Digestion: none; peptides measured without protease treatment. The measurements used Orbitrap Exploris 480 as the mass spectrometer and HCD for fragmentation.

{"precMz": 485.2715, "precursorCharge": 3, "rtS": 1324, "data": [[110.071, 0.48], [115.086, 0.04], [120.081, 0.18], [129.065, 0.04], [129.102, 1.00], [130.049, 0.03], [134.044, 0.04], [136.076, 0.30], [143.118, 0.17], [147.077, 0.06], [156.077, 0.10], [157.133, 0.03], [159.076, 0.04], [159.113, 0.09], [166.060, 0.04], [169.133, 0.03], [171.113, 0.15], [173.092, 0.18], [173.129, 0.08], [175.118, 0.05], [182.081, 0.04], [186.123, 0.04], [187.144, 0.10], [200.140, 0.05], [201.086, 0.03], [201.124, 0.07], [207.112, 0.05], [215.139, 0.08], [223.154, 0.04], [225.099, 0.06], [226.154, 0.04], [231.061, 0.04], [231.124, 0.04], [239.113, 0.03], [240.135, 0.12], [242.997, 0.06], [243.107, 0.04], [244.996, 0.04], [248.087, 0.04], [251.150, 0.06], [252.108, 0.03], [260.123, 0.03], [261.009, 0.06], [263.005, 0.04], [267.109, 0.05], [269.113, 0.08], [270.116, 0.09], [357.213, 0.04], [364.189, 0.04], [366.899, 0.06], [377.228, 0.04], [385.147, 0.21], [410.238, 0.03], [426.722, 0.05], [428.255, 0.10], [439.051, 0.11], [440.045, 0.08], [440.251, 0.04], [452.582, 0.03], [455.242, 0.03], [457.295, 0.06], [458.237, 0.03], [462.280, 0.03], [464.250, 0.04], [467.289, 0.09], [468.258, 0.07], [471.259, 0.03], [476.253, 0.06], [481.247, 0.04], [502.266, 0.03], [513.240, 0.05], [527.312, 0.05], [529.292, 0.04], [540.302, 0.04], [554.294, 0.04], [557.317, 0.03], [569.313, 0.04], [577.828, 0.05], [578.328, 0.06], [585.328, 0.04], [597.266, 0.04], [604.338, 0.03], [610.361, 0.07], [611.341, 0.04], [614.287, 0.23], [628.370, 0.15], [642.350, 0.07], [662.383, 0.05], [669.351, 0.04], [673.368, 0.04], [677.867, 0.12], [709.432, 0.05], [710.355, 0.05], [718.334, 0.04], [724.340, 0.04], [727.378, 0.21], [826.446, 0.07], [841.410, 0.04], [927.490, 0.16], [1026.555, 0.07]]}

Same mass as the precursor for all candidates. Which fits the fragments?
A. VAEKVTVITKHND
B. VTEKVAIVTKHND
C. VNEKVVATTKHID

A
The number of matched b and y ions is 18 for A, 9 for B and 4 for C.

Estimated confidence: 0.99
Peak labels:
ion	m/z
y1	134.044
y2	248.087
y3	385.147
y4	513.240
y5	614.287
y6	727.378
y6++	364.189
y7	826.446
y8	927.490
y8++	464.250
y9	1026.555
y10++	577.828
y11++	642.350
y12++	677.867
b2	171.113
b4	428.255
b5	527.312
b6	628.370
y2-NH3	231.061
y5-NH3	597.266
y6-NH3	710.355
y8-H2O++	455.242
y10-NH3++	569.313
y12-NH3++	669.351
b4-H2O	410.238
b6-H2O	610.361
b6-NH3	611.341
b7-H2O	709.432
b9-H2O++	462.280
a2	143.118
int EKV	357.213
int TKHN	481.247
imm H	110.071
y10++ iso1	578.328